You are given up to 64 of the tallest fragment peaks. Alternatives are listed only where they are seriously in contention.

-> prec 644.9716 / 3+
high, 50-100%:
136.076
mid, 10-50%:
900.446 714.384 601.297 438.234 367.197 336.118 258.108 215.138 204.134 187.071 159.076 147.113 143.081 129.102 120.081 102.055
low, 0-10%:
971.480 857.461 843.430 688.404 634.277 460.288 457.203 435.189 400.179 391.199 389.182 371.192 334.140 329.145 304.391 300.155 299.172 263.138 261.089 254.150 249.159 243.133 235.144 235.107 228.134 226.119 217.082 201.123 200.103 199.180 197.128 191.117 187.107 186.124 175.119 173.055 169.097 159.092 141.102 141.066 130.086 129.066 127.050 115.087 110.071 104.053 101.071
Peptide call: GDYVQAAADAAGELYAYGK
Assignment confidence: confident, 99%
PTMs: none
Chemical formula: C86H125N21O30
Theoretical neutral mass: 1931.8901 Da
Precursor mass error: +1.5 ppm
Share of listed intensity explained: 78%
Cleavages seen: 13 of 18
Source protein: Phosphoribosyl-AMP cyclohydrolase (PCOR1329_LOCUS21886, A0ABN9RNZ8)
Residues: 303-321
Observed mass: 1931.893 Da
Identified fragments: 136.076 = imm. Y | 204.134 = y2 | 336.118 = b3 | 601.297 = y5 | 900.446 = y8 | 367.197 = y3 | 187.071 = int(AD) | 438.234 = y4 | 129.102 = y1-H2O | 147.113 = y1 | 258.108 = int(AAD) | 714.384 = y6 | 215.138 = int(EL-CO) | 159.076 = int(AD-CO) | 102.055 = imm. E | 143.081 = int(AA) | 971.480 = y9 | 243.133 = int(EL) | 115.087 = int(AA-CO) | 130.086 = y1-NH3 | 329.145 = int(AAAD) | 101.071 = imm. Q | 228.134 = int(VQ) | 186.124 = y2-H2O | 235.107 = int(YA) | 200.103 = int(QA) | 300.155 = int(GEL) | 435.189 = b4 | 299.172 = int(VQA) | 129.066 = int(AG) | 235.144 = int(YV-CO) | 371.192 = int(AGEL) | 843.430 = y7 | 391.199 = int(YVQ) | 187.107 = y2-NH3 | 263.138 = int(YV) | 173.055 = b2 | 634.277 = b6

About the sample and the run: Organism(s): Prorocentrum donghaiense. The sample: material: cells (field phytoplankton); setting: coastal sea, dinoflagellate bloom area; extract: tryptic peptides, high-pH reversed-phase fraction. Proteolytic enzyme: trypsin. For these measurements the instrument was Q Exactive HF and fragmentation was done by HCD.